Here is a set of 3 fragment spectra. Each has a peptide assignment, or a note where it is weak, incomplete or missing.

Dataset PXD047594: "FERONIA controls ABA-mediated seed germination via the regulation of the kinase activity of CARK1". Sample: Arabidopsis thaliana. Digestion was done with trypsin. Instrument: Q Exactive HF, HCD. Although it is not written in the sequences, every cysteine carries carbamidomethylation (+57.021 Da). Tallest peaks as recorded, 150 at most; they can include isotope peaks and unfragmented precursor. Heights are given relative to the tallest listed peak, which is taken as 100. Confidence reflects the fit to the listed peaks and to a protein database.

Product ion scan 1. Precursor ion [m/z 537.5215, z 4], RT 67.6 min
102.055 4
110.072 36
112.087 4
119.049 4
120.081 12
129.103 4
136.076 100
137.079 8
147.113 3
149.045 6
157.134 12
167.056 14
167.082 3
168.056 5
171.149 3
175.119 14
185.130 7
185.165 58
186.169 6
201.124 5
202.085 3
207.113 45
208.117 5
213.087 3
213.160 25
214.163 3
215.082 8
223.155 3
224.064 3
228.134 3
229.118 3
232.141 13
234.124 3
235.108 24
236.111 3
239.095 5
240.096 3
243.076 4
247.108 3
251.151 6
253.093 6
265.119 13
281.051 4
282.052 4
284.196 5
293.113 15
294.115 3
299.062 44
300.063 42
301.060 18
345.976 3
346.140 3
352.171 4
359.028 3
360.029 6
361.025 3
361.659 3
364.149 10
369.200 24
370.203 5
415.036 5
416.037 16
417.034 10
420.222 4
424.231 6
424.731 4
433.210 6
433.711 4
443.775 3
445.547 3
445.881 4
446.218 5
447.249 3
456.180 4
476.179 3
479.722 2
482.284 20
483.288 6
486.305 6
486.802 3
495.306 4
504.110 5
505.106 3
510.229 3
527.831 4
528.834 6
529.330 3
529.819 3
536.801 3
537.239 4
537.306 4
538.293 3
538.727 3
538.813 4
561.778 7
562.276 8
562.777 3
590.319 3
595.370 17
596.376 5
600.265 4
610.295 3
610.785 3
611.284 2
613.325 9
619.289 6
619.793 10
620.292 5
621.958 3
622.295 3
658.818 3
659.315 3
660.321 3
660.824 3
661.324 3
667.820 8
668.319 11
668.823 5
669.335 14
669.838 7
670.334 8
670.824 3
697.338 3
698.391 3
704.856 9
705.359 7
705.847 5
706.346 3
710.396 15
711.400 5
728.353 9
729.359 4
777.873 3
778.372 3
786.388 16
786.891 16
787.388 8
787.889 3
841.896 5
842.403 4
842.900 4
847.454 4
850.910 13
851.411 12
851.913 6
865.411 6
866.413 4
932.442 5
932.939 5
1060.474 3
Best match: no reliable match

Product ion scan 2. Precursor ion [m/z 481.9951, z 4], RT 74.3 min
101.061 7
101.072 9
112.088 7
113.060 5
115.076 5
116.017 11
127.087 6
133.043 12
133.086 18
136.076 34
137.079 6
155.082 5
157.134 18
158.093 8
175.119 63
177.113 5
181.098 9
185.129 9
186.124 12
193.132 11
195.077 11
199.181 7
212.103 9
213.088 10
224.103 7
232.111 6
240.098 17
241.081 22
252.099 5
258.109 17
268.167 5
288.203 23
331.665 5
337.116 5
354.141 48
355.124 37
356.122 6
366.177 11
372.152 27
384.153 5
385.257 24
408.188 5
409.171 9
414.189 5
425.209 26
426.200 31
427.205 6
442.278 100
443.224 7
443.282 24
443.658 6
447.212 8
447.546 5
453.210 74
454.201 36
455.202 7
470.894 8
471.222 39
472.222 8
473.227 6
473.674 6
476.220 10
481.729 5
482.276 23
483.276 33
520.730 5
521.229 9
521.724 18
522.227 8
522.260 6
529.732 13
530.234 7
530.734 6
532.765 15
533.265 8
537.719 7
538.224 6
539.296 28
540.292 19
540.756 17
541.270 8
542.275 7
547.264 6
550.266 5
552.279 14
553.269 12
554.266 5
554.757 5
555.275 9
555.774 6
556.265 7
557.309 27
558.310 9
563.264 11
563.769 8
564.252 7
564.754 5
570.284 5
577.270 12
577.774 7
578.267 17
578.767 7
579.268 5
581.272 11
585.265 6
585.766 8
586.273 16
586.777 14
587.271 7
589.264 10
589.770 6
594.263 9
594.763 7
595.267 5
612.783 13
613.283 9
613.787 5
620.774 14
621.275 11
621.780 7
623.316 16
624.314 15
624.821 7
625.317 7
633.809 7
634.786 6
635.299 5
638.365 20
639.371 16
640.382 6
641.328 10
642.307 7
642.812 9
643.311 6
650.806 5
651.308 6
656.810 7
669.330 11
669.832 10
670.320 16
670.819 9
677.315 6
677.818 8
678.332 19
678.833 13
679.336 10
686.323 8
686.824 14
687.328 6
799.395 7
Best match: QENVVALLGYCVDGPLR with a sodium ion in place of a proton (+21.982 Da) (unlocalised)
Probability correct: 0.90
Other candidates: none found
Marked peaks: 175.119 = y1 +R | 288.203 = y2 +L | 385.257 = y3 +P | 193.132 = y3 2+ | 442.278 = y4 +G | 529.732 = y9 2+ | 586.273 = y10 2+ +L | 678.332 = y12 2+ +AL | 258.109 = b2 +QE | 372.152 = b3 +N | 471.222 = b4 +V | 570.284 = b5 +V | 641.328 = b6 +A | 158.093 = y1-NH3 | 520.730 = y9-H2O 2+ | 521.229 = y9-NH3 2+ | 577.270 = y10-H2O 2+ | 633.809 = y11-H2O 2+ | 669.330 = y12-H2O 2+ | 240.098 = b2-H2O | 241.081 = b2-NH3 | 354.141 = b3-H2O | 355.124 = b3-NH3 | 453.210 = b4-H2O | 454.201 = b4-NH3 | 552.279 = b5-H2O | 553.269 = b5-NH3 | 623.316 = b6-H2O | 101.072 = a1 | 443.224 = a4 | 127.087 = int. GP-CO | 155.082 = int. GP | 157.134 = int. AL-CO | 185.129 = int. AL | 268.167 = int. GPL | 112.088 = R-NH3 immonium | 133.043 = C(cam) immonium | 136.076 = Y immonium | 137.079 = Y immonium isotope | 443.282 = y4 isotope | 455.202 = b4-NH3 isotope | 472.222 = b4 isotope | 530.234 = y9 2+ isotope | 530.734 = y9 2+ 2nd isotope | 577.774 = y10-H2O 2+ isotope | 586.777 = y10 2+ isotope | 669.832 = y12-H2O 2+ isotope | 678.833 = y12 2+ isotope | 679.336 = y12 2+ 2nd isotope

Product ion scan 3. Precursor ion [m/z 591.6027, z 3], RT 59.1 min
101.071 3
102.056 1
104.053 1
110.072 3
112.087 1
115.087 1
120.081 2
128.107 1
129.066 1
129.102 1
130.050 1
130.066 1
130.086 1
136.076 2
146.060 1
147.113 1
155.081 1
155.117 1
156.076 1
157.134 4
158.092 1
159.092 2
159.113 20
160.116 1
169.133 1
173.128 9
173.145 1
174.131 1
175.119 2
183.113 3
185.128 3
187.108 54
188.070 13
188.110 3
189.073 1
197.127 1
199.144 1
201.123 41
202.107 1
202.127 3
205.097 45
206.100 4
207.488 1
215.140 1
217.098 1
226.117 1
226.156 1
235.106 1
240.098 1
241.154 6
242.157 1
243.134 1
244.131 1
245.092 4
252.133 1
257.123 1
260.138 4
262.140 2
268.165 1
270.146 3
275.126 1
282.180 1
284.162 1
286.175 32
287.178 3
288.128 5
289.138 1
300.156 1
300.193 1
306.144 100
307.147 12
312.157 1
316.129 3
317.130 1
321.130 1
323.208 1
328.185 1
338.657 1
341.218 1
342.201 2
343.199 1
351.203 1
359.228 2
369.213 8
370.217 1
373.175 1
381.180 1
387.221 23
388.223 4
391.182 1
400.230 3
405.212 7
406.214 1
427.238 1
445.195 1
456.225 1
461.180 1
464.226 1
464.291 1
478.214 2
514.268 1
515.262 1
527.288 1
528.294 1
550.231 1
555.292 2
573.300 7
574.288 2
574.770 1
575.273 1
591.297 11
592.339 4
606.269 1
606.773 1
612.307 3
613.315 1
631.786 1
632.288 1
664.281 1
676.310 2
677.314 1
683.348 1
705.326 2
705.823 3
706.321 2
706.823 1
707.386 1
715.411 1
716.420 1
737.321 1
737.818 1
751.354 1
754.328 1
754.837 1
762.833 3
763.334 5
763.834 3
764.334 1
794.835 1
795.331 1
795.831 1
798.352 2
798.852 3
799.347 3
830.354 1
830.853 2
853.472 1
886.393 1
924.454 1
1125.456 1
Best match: none found